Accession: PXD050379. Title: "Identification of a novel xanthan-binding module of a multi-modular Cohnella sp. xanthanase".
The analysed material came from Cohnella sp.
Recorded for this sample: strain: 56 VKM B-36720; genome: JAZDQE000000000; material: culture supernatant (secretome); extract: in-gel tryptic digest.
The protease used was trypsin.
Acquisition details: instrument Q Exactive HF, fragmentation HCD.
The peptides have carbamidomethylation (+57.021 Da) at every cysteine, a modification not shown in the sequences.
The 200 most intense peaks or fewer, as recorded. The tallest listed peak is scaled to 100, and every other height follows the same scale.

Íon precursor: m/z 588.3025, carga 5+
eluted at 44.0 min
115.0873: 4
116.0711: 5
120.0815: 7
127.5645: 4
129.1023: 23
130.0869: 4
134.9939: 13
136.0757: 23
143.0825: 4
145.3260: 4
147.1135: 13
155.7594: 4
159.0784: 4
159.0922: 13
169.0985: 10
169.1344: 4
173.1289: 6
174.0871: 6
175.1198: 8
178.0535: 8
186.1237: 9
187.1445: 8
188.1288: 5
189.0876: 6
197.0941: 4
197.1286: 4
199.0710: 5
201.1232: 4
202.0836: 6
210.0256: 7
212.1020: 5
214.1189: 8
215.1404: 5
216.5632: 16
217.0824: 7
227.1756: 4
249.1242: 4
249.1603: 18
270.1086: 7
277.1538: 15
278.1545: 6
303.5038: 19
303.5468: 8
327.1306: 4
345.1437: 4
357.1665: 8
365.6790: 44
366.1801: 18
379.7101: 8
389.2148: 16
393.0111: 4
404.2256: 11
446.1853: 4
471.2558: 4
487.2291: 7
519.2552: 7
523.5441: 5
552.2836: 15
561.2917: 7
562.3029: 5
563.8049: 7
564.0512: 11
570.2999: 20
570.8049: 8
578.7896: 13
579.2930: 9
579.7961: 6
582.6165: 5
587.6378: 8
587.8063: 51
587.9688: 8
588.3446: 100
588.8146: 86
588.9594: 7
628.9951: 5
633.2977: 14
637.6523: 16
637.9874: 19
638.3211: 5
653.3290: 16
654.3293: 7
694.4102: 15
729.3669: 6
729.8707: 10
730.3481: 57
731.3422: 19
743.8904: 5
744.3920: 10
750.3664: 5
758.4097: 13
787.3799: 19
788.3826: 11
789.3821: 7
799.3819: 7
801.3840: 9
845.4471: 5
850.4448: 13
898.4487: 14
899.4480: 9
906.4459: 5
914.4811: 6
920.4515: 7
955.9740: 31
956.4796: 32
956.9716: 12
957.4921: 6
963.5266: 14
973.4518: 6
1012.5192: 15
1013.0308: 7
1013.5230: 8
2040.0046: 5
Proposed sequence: NKAQTHLTSAAADMKGDVAILAPNDGTAR
Estimated probability: 0.90
Runners-up: none
Mods: none | Molecular formula: C122H205N39O43S | Intensity explained: 25% | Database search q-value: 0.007
Explained peaks: 175.1198 is y1+, 404.2256 is y4+, 519.2552 is y5+, 633.2977 is y6+, 730.3481 is y7+, 365.6790 is y7++, 801.3840 is y8+, 914.4811 is y9+, 562.3029 is b11++, 920.4515 is b18++, 955.9740 is b19++, 637.6523 is b19+++, 1012.5192 is b20++, 357.1665 is y7-NH3++, 214.1189 is int AAA, 327.1306 is int PND, 345.1437 is int DGTA, 366.1801 is y7++ M+1, 637.9874 is b19+++ M+1, 638.3211 is b19+++ M+2, 956.4796 is b19++ M+1